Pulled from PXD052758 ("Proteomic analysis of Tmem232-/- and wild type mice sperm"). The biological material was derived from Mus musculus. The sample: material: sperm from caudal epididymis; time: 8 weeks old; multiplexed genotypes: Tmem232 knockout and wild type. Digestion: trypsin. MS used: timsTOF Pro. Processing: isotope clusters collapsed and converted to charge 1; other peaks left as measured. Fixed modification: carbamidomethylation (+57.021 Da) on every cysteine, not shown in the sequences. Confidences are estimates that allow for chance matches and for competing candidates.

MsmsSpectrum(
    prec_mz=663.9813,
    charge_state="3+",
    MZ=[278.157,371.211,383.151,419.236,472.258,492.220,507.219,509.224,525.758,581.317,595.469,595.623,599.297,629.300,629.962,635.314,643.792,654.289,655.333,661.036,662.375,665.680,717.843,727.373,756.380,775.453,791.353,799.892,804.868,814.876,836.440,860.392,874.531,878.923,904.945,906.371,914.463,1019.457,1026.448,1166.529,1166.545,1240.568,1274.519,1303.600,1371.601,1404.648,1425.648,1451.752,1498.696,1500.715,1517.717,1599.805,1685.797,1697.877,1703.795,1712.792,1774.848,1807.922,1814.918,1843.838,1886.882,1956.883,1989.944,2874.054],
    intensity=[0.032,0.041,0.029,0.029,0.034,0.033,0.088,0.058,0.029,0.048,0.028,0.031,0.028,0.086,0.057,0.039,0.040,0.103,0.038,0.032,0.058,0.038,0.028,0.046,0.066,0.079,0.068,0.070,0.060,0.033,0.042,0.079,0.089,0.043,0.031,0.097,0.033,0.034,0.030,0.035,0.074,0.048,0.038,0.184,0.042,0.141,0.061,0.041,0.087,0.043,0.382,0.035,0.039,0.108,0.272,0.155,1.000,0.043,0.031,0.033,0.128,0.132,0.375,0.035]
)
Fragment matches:
278.157,y2 +MK
507.219,y4 +ND
654.289,y5 +F
791.353,y6 +H
906.371,y7 +D
1019.457,y8 +L
1166.529,y9 +F
1303.600,y10 +H
1404.648,y11 +T
1517.717,y12 +L
1703.795,y13 +W
1774.848,y14 +A
1712.792,b14
1843.838,b15 +M
643.792,y10-17^2
1500.715,y12-17
1685.797,y13-18
878.923,y14-18^2
472.258,int. AWLT
Match: SQAWLTHFLDHFNDMK - 99%
Mods: none | Calculated mass: 1988.9203 Da | Intensity explained: 51% | Cleavages seen: 13 of 15 | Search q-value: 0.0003 | Neutral mass: 1988.922 Da | Order taken from the database: S1-Q2, N13-D14